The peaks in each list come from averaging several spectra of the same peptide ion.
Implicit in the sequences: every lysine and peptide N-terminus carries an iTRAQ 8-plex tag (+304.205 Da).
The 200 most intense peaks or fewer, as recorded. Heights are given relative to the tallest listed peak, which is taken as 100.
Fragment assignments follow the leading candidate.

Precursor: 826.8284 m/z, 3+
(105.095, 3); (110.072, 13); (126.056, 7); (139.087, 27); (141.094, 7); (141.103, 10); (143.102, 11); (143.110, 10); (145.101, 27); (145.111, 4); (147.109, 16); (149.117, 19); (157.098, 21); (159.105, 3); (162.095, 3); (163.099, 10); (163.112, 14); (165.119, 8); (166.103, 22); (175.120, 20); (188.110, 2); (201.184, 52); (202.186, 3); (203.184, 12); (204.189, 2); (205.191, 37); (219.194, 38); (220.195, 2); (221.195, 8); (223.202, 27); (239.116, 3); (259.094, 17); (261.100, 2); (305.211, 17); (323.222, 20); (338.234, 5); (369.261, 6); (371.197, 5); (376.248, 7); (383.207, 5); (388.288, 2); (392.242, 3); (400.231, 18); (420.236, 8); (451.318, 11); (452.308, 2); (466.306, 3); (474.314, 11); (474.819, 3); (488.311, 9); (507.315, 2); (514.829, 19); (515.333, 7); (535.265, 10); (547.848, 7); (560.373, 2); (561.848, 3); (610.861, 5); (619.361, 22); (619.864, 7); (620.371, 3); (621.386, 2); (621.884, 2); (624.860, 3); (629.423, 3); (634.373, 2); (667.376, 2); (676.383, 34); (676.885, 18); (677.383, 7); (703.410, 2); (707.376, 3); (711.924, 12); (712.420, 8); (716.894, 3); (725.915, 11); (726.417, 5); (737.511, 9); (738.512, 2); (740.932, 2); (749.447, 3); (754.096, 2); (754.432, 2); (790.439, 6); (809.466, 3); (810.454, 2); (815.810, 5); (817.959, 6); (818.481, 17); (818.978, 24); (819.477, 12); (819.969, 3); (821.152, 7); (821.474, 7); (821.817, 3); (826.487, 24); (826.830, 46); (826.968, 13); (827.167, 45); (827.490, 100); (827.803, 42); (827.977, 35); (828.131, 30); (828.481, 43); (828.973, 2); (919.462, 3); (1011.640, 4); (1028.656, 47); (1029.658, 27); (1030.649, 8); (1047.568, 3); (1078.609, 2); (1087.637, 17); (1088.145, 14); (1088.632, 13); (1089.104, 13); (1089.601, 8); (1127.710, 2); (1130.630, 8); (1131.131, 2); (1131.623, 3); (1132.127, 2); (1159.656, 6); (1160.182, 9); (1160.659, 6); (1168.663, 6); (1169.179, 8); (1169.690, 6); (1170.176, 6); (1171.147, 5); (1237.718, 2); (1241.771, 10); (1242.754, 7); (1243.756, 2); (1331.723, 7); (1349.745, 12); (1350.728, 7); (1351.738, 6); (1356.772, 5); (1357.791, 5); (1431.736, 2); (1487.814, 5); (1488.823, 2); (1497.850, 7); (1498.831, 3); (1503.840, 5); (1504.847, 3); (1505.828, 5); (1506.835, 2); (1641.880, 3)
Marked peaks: y1 175.120; y3 400.231; y5++ 466.306; y6 1028.656; y6++ 514.829; y7 1127.710; y8 1241.771; y8++ 621.386; y9 1356.772; y10 1503.840; b1 737.511; b1++ 369.261; b3++ 488.311; b4++ 561.848; b5 1237.718; b5++ 619.361; b6++ 676.383; b7++ 725.915; y3-NH3 383.207; y6-NH3 1011.640; b5-NH3++ 610.861; b6-H2O++ 667.376; parent-NH3+++ 821.152; parent+++ 826.830; internal-PVK 629.423; Imm-H 110.072; cleaved tag 305.211; y6++ 13C 515.333; b5++ 13C 619.864; b5++ 13C2 620.371; y8++ 13C 621.884; b6++ 13C 676.885; b6++ 13C2 677.383; b7++ 13C 726.417; b1 13C 738.512; parent-NH3+++ 13C 821.474; parent-NH3+++ 13C2 821.817; parent+++ 13C 827.167; parent+++ 13C2 827.490; y6 13C 1029.658; y6 13C2 1030.649; y8 13C 1242.754; y8 13C2 1243.756; y9 13C 1357.791; y10 13C 1504.847
Interpretation: KTHFDNVPVKPQR (prob. 0.99)
Chemical formula: C91[13C]21H184N31[15N]3O28 | Matched intensity: 36% | Protein: Glyoxylate carboligase (gcl, P0AEP7) | Residues: 362-374 | Organism: Escherichia coli

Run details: The sample was sourced from Escherichia coli. The data were collected using HCD fragmentation.